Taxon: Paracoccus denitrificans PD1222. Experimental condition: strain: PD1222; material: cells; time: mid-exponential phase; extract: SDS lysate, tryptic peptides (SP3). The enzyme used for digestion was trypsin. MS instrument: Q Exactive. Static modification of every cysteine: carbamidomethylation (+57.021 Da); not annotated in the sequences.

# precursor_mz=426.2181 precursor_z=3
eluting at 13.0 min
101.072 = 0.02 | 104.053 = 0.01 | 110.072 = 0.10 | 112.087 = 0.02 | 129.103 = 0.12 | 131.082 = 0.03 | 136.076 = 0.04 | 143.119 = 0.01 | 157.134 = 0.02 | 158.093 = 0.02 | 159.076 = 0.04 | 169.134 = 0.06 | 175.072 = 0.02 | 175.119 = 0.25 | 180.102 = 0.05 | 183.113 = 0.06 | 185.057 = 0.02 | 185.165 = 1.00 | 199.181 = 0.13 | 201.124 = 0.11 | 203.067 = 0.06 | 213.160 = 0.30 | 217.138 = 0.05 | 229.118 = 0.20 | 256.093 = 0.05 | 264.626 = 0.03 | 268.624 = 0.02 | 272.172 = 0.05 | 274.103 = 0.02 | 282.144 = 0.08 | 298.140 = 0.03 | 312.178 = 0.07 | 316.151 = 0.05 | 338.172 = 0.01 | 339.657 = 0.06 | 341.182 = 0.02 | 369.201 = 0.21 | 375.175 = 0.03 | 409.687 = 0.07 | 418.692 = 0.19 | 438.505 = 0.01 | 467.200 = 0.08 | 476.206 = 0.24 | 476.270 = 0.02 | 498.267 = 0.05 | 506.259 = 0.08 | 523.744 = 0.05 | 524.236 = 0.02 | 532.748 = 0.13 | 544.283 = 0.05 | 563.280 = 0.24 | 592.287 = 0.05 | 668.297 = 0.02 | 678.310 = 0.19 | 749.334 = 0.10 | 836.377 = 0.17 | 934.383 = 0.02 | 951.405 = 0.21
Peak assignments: 175.119 is y1, 312.178 is y2, 369.201 is y3, 506.259 is y4, 563.280 is y5, 282.144 is y5^2, 678.310 is y6, 339.657 is y6^2, 375.175 is y7^2, 836.377 is y8, 418.692 is y8^2, 951.405 is y9, 476.206 is y9^2, 532.748 is y10^2, 213.160 is b2, 158.093 is y1-NH3, 409.687 is y8-H2O^2, 934.383 is y9-NH3, 467.200 is y9-H2O^2, 523.744 is y10-H2O^2, 524.236 is y10-NH3^2, 185.165 is a2, 131.082 is SA-CO internal, 159.076 is SA internal, 175.072 is DS-CO internal, 185.057 is DS-H2O internal, 201.124 is ID-CO internal, 203.067 is DS internal, 229.118 is ID internal, 256.093 is DSA-H2O internal, 274.103 is DSA internal, 298.140 is IDS-H2O internal, 316.151 is IDS internal, 110.072 is imm H, 112.087 is imm R-NH3
Candidate: VIIDSADGHGHR
Estimated confidence: near certain
Alternatives: none in contention
Mods: none | Chemical formula: C53H85N19O18 | Calculated monoisotopic mass: 1275.6320 Da | Cleavages seen: 10 of 11 | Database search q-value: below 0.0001 | Protein: Citramalate synthase (Pden_4062, A1B9D4) | Protein positions: 495-506 | Species: Paracoccus denitrificans | Order not shown by the fragments: V1-I2